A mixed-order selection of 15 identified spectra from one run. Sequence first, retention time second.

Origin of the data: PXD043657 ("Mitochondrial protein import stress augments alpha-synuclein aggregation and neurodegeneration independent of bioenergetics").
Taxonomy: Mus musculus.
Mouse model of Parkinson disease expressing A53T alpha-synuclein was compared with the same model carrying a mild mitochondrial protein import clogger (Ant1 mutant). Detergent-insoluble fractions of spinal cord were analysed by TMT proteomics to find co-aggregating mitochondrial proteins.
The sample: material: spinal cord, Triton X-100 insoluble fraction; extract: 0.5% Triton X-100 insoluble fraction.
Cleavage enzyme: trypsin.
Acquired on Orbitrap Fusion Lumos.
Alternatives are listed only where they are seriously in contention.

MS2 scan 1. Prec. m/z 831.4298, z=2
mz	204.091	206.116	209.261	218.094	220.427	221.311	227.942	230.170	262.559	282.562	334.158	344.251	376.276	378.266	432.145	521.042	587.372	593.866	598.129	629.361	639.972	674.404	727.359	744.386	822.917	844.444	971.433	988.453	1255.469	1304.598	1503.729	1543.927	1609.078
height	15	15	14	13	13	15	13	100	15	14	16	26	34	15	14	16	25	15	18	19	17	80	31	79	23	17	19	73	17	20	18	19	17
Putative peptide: [TMT6plex]-RNEDEDSPNK[TMT6plex] (secure)
Identified fragments:
230.170	cleaved tag
376.276	y1
587.372	y3
629.361	b3
674.404	y4
727.359	b4-17
744.386	b4
822.917	parent-17^2
971.433	b6-17
988.453	b6
RT: 17.5 min

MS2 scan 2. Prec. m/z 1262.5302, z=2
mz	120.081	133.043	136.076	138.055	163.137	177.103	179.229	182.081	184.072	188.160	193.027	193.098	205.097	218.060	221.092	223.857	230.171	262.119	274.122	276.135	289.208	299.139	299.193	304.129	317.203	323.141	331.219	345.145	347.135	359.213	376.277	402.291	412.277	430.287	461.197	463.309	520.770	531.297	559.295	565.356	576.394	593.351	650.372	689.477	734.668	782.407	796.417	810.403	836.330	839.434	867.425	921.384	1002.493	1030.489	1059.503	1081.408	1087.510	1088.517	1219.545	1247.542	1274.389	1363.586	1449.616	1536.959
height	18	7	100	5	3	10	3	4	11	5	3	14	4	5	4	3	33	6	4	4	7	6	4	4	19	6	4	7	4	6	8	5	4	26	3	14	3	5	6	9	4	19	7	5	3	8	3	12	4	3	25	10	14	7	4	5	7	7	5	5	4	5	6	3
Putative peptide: [TMT6plex]-SLYGC[Carbamidomethyl]GYGC[Carbamidomethyl]GSGYGSGFGYYY (secure)
Identified fragments:
120.081	imm. F
133.043	imm. C(cam)
136.076	imm. Y
177.103	int(GF-28)
182.081	y1
193.098	int(YG-28)
205.097	int(GF)
218.060	int(GC[Carbamidomethyl])
221.092	int(YG)
230.171	cleaved tag
262.119	int(GFG)
289.208	a1
317.203	b1
345.145	y2
402.291	a2
412.277	b2-18
430.287	b2
565.356	a3
593.351	b3
650.372	b4
782.407	a5
810.403	b5
839.434	a6
867.425	b6
1002.493	a7
1030.489	b7
1087.510	b8
1088.517	b8 iso1
1219.545	a9
1247.542	b9
Likely co-fragmented peptide: [TMT6plex]-EAESC[Carbamidomethyl]DC[Carbamidomethyl]LQGFQLTHSLGGGTGSGM[Oxidation]GTLLISK[TMT6plex]/3 at m/z 1262.63, with y1 376.277, y2 463.309, b3 559.295, y3 576.394, y4 689.477, b6 921.384, b7 1081.408
RT: 110.5 min

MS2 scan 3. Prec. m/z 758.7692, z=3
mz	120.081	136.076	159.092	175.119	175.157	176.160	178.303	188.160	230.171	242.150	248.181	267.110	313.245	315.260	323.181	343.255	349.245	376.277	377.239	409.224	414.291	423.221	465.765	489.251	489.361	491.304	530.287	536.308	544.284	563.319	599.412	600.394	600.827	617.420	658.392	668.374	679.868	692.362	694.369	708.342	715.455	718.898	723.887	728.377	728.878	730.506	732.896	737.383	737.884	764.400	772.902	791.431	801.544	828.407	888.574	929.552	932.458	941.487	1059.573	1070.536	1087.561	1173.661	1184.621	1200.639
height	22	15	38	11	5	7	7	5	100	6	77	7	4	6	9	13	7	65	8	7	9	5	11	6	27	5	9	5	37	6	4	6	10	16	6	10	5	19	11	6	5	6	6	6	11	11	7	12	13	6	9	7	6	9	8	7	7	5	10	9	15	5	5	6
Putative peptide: [TMT6plex]-SGDREALELWSALQLK[TMT6plex] (secure)
Identified fragments:
159.092	imm. W
230.171	cleaved tag
242.150	int(LQ)
323.181	b4^2
376.277	y1
423.221	b6^2
489.251	b3
489.361	y2
544.284	b8^2
599.412	y3-18
600.394	y3-17
600.827	b9^2
617.420	y3
728.377	b11-18^2
728.878	b11-18^2 iso1
730.506	y4
737.383	b11^2
737.884	b11^2 iso1
772.902	b12^2
801.544	y5
828.407	b6-17
888.574	y6
941.487	b7-17
1059.573	a8
1070.536	b8-17
1087.561	b8
1200.639	b9
RT: 119.5 min

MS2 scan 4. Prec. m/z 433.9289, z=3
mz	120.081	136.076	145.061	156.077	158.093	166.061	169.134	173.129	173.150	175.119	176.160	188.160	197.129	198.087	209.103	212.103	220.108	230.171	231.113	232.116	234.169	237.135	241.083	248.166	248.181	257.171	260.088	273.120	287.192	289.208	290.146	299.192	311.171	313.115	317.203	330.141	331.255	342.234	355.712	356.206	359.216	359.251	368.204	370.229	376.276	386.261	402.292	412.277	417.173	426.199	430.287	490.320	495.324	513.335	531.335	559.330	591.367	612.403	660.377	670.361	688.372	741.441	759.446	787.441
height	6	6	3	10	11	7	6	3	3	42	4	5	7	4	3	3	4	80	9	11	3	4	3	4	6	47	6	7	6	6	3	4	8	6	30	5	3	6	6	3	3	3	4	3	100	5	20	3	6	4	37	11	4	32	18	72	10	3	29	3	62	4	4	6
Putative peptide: [TMT6plex]-SIEEVHK[TMT6plex] (secure)
Identified fragments:
230.171	cleaved tag
237.135	int(VH)
257.171	y2^2
289.208	a1
317.203	b1
359.251	y1-17
376.276	y1
402.292	a2
412.277	b2-18
430.287	b2
495.324	y2-18
513.335	y2
531.335	a3
559.330	b3
612.403	y3
660.377	a4
670.361	b4-18
688.372	b4
741.441	y4
759.446	a5
787.441	b5
RT: 47.1 min

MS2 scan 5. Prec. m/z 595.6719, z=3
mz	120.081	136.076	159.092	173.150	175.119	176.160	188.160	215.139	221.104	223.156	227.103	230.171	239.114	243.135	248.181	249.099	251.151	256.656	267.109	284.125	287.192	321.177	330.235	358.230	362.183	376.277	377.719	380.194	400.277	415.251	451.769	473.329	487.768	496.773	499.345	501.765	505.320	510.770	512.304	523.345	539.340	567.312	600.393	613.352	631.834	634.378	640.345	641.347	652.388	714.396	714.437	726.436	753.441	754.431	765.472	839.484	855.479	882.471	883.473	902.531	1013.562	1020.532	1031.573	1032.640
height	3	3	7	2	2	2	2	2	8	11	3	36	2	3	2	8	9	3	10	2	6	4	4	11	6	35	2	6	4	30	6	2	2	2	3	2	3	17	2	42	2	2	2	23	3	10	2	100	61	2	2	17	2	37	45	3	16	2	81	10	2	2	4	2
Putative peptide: [TMT6plex]-GAGPEIEHLEFK[TMT6plex] (secure)
Identified fragments:
120.081	imm. F
215.139	int(EI-28)
223.156	int(HL-28)
227.103	int(PE)
230.171	cleaved tag
239.114	int(EH-28)
243.135	int(EI)
249.099	int(EH-18)
251.151	int(HL)
267.109	int(EH)
284.125	int(GPE)
287.192	b1
330.235	a2
358.230	b2
362.183	int(IEH-18)
376.277	y1
380.194	int(IEH)
415.251	b3
451.769	y5^2
501.765	b8-18^2
510.770	b8^2
512.304	b4
523.345	y2
567.312	b9^2
613.352	a5
631.834	b10^2
634.378	y3-18
641.347	b5
652.388	y3
714.396	y10^2
726.436	a6
754.431	b6
765.472	y4
855.479	a7
883.473	b7
902.531	y5
1013.562	y6-18
1020.532	b8
1031.573	y6
RT: 87.8 min

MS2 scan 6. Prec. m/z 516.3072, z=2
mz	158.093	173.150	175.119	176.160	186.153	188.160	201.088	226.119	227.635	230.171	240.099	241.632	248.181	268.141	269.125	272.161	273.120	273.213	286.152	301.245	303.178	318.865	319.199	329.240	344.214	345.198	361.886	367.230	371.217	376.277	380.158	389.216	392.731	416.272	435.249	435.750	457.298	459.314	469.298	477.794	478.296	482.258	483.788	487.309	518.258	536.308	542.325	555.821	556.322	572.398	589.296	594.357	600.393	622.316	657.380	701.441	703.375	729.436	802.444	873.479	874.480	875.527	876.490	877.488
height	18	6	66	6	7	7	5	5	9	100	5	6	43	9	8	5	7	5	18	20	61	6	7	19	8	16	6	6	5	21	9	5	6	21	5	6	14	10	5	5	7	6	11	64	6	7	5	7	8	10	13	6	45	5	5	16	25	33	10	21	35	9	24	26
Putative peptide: [TMT6plex]-VSALEQR (secure)
Identified fragments:
158.093	y1-17
175.119	y1
230.171	cleaved tag
272.161	int(SAL)
286.152	y2-17
301.245	a1
303.178	y2
329.240	b1
416.272	b2
459.314	a3
469.298	b3-18
487.309	b3
572.398	a4
600.393	b4
701.441	a5
703.375	y6
729.436	b5
RT: 42.4 min

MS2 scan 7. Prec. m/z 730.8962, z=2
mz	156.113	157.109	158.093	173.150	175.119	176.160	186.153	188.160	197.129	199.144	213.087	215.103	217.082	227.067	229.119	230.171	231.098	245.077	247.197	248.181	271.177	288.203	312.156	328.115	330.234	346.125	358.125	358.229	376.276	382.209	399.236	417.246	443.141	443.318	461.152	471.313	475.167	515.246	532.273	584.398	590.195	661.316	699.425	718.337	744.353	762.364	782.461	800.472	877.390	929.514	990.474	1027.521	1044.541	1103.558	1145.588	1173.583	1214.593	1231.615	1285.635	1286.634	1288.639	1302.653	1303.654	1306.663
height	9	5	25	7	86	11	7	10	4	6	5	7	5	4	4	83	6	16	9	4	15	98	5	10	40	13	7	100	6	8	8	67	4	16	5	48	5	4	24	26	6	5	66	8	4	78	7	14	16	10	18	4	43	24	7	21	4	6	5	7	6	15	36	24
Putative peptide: [TMT6plex]-QILDTEDELR (secure)
Identified fragments:
157.109	y1-18
158.093	y1-17
175.119	y1
213.087	int(TE-18)
217.082	int(DT)
227.067	int(ED-18)
229.119	int(LD)
230.171	cleaved tag
231.098	int(TE)
245.077	int(ED)
271.177	y2-17
288.203	y2
328.115	int(DTE-18)
330.234	a1
346.125	int(DTE)
358.229	b1
399.236	y3-18
417.246	y3
443.318	a2
461.152	int(DTED)
471.313	b2
475.167	int(TEDE)
515.246	y4-17
532.273	y4
584.398	b3
661.316	y5
699.425	b4
744.353	y6-18
762.364	y6
782.461	b5-18
800.472	b5
877.390	y7
929.514	b6
990.474	y8
1027.521	b7-17
1044.541	b7
1103.558	y9
1145.588	a8
1173.583	b8
RT: 81.9 min

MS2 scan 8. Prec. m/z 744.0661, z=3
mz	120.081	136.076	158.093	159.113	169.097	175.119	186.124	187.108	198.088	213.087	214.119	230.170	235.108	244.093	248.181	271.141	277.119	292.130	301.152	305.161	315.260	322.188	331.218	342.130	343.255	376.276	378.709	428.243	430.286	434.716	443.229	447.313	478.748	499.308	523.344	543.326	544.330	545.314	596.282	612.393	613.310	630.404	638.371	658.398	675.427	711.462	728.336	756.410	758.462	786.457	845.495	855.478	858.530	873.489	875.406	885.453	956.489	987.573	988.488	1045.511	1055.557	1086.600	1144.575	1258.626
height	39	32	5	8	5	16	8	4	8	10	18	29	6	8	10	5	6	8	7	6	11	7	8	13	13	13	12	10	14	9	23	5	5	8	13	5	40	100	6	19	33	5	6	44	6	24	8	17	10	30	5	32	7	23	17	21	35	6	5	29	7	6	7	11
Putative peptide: [TMT6plex]-LSDLQSVNVGLFDQYFR (secure)
Identified fragments:
120.081	imm. F
136.076	imm. Y
158.093	y1-17
159.113	int(SV-28)
169.097	int(SV-18)
175.119	y1
186.124	int(VN-28)
187.108	int(SV)
214.119	int(VN)
230.170	cleaved tag
244.093	int(DQ)
271.141	int(NVG)
292.130	int(QY)
301.152	int(SVN)
305.161	y2-17
315.260	a1
322.188	y2
343.255	b1
430.286	b2
545.314	b3
596.282	y4-17
613.310	y4
630.404	a4
658.398	b4
728.336	y5
758.462	a5
786.457	b5
845.495	a6
855.478	b6-18
873.489	b6
875.406	y6
988.488	y7
1045.511	y8
1086.600	b8
1144.575	y9
1258.626	y10
RT: 125.2 min

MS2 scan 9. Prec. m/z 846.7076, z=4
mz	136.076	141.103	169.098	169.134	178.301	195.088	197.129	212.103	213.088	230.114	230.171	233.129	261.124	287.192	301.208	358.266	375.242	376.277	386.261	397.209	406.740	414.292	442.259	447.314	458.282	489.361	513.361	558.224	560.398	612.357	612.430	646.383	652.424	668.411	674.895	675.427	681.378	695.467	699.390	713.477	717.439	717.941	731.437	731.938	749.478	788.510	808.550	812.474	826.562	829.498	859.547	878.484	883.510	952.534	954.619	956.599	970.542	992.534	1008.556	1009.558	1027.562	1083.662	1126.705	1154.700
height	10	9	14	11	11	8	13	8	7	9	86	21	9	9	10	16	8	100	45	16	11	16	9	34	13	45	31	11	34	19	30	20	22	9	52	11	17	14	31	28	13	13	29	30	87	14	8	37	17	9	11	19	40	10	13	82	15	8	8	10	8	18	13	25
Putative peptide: [TMT6plex]-ALVVTIQEAHGLPVMDDQTQGSDPYIK[TMT6plex] (secure)
Identified fragments:
136.076	imm. Y
169.134	int(PV-28)
195.088	int(HG)
197.129	int(PV)
212.103	int(QT-18)
213.088	int(DP)
230.114	int(QT)
230.171	cleaved tag
233.129	int(PY-28)
261.124	int(PY)
301.208	b1
358.266	y1-18
375.242	y4^2
376.277	y1
414.292	b2
489.361	y2
513.361	b3
558.224	int(PVMDD)
612.430	b4
646.383	b10^2
652.424	y3
674.895	b11^2
695.467	b5-18
713.477	b5
731.437	b12^2
731.938	b12^2 iso1
749.478	y4
808.550	b6-18
826.562	b6
829.498	b14^2
952.534	b16^2
954.619	b7
1008.556	y7
1009.558	y7 iso1
1083.662	b8
1154.700	b9
Likely co-fragmented peptide: [TMT6plex]-GVPESLASGEGAGAGLPALDLAK[TMT6plex]/3 at m/z 846.81, with b2 386.261, y2 447.314, y3 560.398, b4 612.357, y4 675.427, b5 699.390, y5 788.510, b6 812.474, y6 859.547, b7 883.510, y7 956.599, b8 970.542, b9 1027.562, y9 1126.705
RT: 112.3 min

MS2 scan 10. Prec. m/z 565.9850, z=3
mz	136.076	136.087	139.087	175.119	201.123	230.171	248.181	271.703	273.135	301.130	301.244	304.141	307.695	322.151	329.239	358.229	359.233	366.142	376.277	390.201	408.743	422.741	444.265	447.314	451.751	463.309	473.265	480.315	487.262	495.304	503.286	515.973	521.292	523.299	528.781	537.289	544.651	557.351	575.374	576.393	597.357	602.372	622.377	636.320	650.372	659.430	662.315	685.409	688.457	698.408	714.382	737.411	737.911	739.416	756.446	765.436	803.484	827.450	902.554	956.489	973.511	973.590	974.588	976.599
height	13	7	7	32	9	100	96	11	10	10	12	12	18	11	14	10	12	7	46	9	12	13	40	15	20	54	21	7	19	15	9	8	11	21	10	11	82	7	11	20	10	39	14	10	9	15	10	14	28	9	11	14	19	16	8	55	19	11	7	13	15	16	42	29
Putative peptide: [TMT6plex]-LRDTEEM[Oxidation]LSK[TMT6plex] (secure)
Identified fragments:
230.171	cleaved tag
307.695	b3^2
376.277	y1
422.741	b5^2
463.309	y2
487.262	b6^2
544.651	parent-64^3
576.393	y3
597.357	b3-17
659.430	y4-64
698.408	b4-17
827.450	b5-17
956.489	b6-17
973.511	b6
RT: 62.7 min

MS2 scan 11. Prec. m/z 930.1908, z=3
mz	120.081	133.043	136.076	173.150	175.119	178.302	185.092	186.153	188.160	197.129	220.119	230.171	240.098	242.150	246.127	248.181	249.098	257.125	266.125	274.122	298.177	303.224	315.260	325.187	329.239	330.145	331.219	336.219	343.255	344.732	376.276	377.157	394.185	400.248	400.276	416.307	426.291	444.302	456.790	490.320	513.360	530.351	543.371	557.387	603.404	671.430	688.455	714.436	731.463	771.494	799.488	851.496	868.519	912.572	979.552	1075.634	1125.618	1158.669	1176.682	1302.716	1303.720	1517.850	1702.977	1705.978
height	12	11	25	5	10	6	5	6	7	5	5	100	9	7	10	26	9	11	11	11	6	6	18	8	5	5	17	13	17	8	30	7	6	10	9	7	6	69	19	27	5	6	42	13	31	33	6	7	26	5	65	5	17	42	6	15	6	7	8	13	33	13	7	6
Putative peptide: [TMT6plex]-TLVQQLYTTLC[Carbamidomethyl]IEQHQLNK[TMT6plex] (secure)
Identified fragments:
133.043	imm. C(cam)
136.076	imm. Y
230.171	cleaved tag
242.150	int(QL)
246.127	int(LC[Carbamidomethyl]-28)
257.125	int(QQ)
266.125	int(QH)
274.122	int(LC[Carbamidomethyl])
303.224	a1
331.219	b1
376.276	y1
394.185	int(QHQ)
416.307	a2
426.291	b2-18
444.302	b2
490.320	y2
543.371	b3
603.404	y3
671.430	b4
714.436	y4-17
731.463	y4
771.494	a5
799.488	b5
851.496	y5-17
868.519	y5
912.572	b6
979.552	y6-17
1075.634	b7
1125.618	y7
1158.669	b8-18
1176.682	b8
RT: 124.3 min

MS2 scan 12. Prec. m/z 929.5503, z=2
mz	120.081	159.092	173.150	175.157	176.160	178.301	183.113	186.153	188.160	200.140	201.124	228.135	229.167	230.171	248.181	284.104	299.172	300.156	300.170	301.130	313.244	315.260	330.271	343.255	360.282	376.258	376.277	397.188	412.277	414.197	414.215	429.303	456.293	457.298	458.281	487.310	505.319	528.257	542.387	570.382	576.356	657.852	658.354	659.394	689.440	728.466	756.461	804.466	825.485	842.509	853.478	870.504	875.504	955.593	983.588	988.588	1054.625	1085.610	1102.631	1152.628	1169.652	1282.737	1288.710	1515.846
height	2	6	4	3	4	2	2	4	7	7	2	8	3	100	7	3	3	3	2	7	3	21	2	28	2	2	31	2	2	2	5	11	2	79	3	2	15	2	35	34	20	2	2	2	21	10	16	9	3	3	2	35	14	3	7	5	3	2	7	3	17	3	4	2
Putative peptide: [TMT6plex]-LNIWNIADIAEK[TMT6plex] (secure)
Identified fragments:
159.092	imm. W
200.140	int(NI-28)
228.135	int(NI)
230.171	cleaved tag
299.172	int(NIA)
300.156	int(IAD)
300.170	int(IW)
301.130	int(WN)
315.260	a1
343.255	b1
376.277	y1
414.197	int(NIAD)
414.215	int(NIW)
429.303	a2
457.298	b2
487.310	y2-18
505.319	y2
528.257	int(NIWN)
542.387	a3
570.382	b3
576.356	y3
689.440	y4
728.466	a4
756.461	b4
804.466	y5
842.509	a5
853.478	b5-17
870.504	b5
875.504	y6
955.593	a6
983.588	b6
988.588	y7
1054.625	b7
1085.610	y8-17
1102.631	y8
1152.628	b8-17
1169.652	b8
1282.737	b9
1288.710	y9
1515.846	y11
RT: 124.2 min

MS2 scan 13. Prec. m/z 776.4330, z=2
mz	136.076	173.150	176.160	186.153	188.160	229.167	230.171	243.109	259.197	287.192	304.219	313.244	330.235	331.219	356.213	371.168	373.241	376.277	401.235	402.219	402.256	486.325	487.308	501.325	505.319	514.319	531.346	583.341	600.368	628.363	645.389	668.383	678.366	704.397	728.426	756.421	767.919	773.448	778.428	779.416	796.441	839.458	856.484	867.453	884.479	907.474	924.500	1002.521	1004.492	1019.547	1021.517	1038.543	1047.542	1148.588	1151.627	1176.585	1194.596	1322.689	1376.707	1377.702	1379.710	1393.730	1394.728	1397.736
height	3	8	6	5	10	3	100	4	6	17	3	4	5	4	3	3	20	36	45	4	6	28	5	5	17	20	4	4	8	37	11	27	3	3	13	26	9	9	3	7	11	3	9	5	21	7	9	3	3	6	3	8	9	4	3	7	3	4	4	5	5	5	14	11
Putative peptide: [TMT6plex]-GNLNQQYEK[TMT6plex] (secure)
Identified fragments:
136.076	imm. Y
230.171	cleaved tag
243.109	int(NQ)
259.197	a1
287.192	b1
371.168	int(NQQ)
373.241	a2
376.277	y1
401.235	b2
486.325	a3
487.308	y2-18
505.319	y2
514.319	b3
600.368	a4
628.363	b4
668.383	y3
728.426	a5
756.421	b5
767.919	parent-17^2
778.428	y4-18
779.416	y4-17
796.441	y4
856.484	a6
867.453	b6-17
884.479	b6
907.474	y5-17
924.500	y5
1019.547	a7
1021.517	y6-17
1038.543	y6
1047.542	b7
1148.588	a8
1151.627	y7
1176.585	b8
RT: 50.9 min

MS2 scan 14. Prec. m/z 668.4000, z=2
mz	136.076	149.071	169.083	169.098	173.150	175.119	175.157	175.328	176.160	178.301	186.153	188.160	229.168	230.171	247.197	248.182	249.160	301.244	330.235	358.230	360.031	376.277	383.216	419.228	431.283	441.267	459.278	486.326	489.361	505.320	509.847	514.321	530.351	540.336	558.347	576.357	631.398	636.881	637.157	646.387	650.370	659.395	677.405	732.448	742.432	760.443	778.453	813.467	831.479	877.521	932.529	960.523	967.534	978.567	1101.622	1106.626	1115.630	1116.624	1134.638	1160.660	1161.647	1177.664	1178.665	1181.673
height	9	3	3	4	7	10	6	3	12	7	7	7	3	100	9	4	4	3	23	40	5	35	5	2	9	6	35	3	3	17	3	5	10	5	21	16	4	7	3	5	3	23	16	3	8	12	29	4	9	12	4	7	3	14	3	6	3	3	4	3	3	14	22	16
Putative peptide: [TMT6plex]-QTVTTAEK[TMT6plex] (secure)
Identified fragments:
230.171	cleaved tag
330.235	a1
358.230	b1
376.277	y1
431.283	a2
441.267	b2-18
459.278	b2
505.320	y2
530.351	a3
540.336	b3-18
558.347	b3
576.357	y3
631.398	a4
659.395	b4
677.405	y4
732.448	a5
742.432	b5-18
760.443	b5
778.453	y5
813.467	b6-18
831.479	b6
877.521	y6
932.529	a7
960.523	b7
978.567	y7
RT: 37.6 min

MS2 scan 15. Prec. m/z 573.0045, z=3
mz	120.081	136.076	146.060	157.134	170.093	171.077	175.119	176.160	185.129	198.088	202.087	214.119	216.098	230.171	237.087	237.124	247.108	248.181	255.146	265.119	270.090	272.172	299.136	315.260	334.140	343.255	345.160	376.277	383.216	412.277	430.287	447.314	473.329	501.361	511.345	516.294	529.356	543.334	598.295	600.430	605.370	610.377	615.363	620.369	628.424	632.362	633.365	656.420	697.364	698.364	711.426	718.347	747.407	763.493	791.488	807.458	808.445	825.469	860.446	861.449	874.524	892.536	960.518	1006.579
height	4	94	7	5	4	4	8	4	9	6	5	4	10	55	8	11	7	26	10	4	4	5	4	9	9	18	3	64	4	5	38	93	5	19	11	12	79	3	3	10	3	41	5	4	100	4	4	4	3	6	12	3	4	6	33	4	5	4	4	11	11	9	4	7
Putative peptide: [TMT6plex]-LSVVYTNTYAK[TMT6plex] (secure)
Identified fragments:
136.076	imm. Y
198.088	int(TN-18)
216.098	int(TN)
230.171	cleaved tag
237.124	int(YT-28)
247.108	int(YT-18)
265.119	int(YT)
315.260	a1
343.255	b1
376.277	y1
412.277	b2-18
430.287	b2
447.314	y2
501.361	a3
511.345	b3-18
529.356	b3
600.430	a4
610.377	y3
628.424	b4
711.426	y4
763.493	a5
791.488	b5
807.458	y5-18
808.445	y5-17
825.469	y5
874.524	b6-18
892.536	b6
1006.579	b7
RT: 83.5 min